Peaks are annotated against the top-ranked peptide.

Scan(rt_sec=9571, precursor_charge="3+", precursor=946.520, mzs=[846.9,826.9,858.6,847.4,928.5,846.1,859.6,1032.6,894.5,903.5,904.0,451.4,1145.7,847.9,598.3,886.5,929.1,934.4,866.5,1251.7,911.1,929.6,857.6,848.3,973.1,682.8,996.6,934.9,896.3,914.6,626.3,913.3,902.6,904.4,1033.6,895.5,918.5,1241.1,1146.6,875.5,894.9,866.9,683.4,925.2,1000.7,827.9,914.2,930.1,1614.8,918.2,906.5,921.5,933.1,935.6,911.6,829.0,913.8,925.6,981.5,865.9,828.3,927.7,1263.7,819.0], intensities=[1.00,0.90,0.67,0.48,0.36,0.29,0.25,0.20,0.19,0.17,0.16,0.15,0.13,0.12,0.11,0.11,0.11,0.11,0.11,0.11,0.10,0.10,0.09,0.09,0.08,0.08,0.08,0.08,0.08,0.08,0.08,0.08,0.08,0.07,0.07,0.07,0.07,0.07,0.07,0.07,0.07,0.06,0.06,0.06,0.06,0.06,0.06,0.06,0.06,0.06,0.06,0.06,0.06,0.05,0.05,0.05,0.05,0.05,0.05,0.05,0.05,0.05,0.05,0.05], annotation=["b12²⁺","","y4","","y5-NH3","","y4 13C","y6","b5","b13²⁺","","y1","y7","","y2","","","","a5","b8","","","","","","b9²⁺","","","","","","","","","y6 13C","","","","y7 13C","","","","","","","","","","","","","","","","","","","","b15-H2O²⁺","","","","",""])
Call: [TMTpro]-TM[Oxidation]NLNPM[Oxidation]ILTNILSSPYFK[TMTpro]
Conf.: 90%
Modified residues: a TMTpro tag on the N-terminus, oxidation on M2, oxidation on M7 and a TMTpro tag on K19 | Chemical formula: C116[13C]14H211N25[15N]4O36S2 | Bond coverage: 8 of 18 | Protein: Pre-mRNA-splicing factor 38B (PRPF38B, Q5VTL8) | Precursor neutral mass: 2836.538 Da

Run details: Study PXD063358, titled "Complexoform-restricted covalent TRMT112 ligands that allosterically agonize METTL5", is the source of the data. This one is from Homo sapiens. Sample details: strain: Ramos; material: cells; extract: streptavidin enrichment of probe-labelled proteins (protein-directed ABPP); method: TMT multiplex, MS3, Orbitrap; multiplexed conditions: DMSO or competitors FWG-1A, FWG-1B, FWG-2A, FWG-2B (50 µM, 3 h) followed by alkyne probes FWG-3A, FWG-3B, FWG-4A, FWG-4B (10 µM, 1 h); fraction: 01. Protease used: trypsin. The experiment used CID for fragmentation. The fragment scans are low resolution (about ±0.5 m/z).